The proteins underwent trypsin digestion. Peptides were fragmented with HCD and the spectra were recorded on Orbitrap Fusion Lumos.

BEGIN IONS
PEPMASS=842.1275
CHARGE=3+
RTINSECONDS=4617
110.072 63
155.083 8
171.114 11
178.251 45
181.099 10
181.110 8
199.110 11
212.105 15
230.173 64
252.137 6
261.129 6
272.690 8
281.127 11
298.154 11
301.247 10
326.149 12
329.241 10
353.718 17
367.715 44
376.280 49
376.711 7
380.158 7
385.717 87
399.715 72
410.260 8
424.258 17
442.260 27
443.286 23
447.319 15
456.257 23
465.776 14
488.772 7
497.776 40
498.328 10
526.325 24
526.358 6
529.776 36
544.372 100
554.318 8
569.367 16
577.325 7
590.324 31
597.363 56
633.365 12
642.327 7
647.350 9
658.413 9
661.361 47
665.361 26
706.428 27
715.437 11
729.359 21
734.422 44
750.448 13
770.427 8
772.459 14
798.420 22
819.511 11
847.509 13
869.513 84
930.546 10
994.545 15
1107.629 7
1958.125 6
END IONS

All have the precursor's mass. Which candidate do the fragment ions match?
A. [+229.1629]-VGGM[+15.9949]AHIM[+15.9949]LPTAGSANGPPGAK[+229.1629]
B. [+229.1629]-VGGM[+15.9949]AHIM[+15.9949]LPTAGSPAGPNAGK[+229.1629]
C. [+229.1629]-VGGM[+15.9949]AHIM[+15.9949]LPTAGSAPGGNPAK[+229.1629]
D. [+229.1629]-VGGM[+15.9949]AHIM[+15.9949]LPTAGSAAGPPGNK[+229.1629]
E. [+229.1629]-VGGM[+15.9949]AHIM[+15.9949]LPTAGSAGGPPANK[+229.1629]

Final answer: C, [+229.1629]-VGGM[+15.9949]AHIM[+15.9949]LPTAGSAPGGNPAK[+229.1629]. Per candidate, the matched b and y ions number 11 for A, 11 for B, 16 for C, 10 for D and 11 for E.

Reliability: 0.99
Fragment annotation: [(376.28, "y1"), (447.32, "y2"), (544.37, "y3"), (272.69, "y3++"), (658.41, "y4"), (715.44, "y5"), (772.46, "y6"), (869.51, "y7"), (329.24, "b1"), (443.29, "b3"), (590.32, "b4"), (661.36, "b5"), (798.42, "b6"), (399.72, "b6++"), (456.26, "b7++"), (529.78, "b8++"), (526.36, "y3-H2O"), (526.33, "b4-CH4SO"), (597.36, "b5-CH4SO"), (734.42, "b6-CH4SO"), (847.51, "b7-CH4SO"), (994.55, "b8-CH4SO"), (1107.63, "b9-CH4SO"), (301.25, "a1"), (633.37, "a5"), (770.43, "a6"), (155.08, "PG internal"), (171.11, "PT-CO internal"), (181.10, "PT-H2O internal"), (199.11, "PT internal"), (212.11, "NP internal"), (261.13, "IM[+15.9949] internal"), (326.15, "PGGN internal"), (110.07, "immonium H"), (230.17, "whole tag")]